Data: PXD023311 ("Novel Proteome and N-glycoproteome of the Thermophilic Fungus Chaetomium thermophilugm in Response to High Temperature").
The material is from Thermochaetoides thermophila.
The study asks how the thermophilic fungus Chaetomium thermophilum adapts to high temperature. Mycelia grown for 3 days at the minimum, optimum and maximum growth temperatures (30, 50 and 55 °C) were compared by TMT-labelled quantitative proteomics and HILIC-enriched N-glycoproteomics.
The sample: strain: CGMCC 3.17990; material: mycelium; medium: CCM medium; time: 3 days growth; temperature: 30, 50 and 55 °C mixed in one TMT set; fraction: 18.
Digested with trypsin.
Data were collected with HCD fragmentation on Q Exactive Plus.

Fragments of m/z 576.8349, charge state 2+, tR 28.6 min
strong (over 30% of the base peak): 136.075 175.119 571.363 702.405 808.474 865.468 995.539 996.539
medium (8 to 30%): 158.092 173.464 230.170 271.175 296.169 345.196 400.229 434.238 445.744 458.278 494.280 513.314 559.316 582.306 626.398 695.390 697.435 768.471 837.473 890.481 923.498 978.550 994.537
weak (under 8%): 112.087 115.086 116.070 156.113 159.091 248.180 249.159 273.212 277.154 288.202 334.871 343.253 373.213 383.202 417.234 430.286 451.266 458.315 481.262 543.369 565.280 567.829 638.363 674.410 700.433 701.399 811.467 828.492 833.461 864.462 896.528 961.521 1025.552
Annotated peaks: Imm-R-NH3 at 112.09, Imm-Y at 136.08, y1-NH3 at 158.09, y1 at 175.12, cleaved tag at 230.17, YI-CO internal at 249.16, y2-NH3 at 271.18, YI internal at 277.15, y2 at 288.20, b1 at 345.20, a2 at 430.29, y3-NH3 at 434.24, y3 at 451.27, b2 at 458.28, a3 at 543.37, y4-NH3 at 565.28, p-H2O++ at 567.83, b3 at 571.36, y4 at 582.31, a4 at 674.41, y5 at 695.39, b4 at 702.41, y6 at 808.47, a5 at 837.47, b5 at 865.47, b6 at 978.55
ID: (+229.16)-DLIMYIR, 99%
Modified residues: a TMT 6/10/11-plex tag on the N-terminus; Elemental formula: C50[13C]4H90N11[15N]O13S; Error: -2.0 ppm; Explained intensity: 56%; Bonds covered: 6 of 6; Order not fixed by the main ion series: none
Probably mixed in: (+229.16)-TYPLEGAAALLPQR (3+, m/z 577.00): y3 at 400.23, b2 at 494.28, y4 at 513.31, y5 at 626.40, y6 at 697.44, y7 at 768.47, b5 at 833.46, b6 at 890.48, y9 at 896.53, b7 at 961.52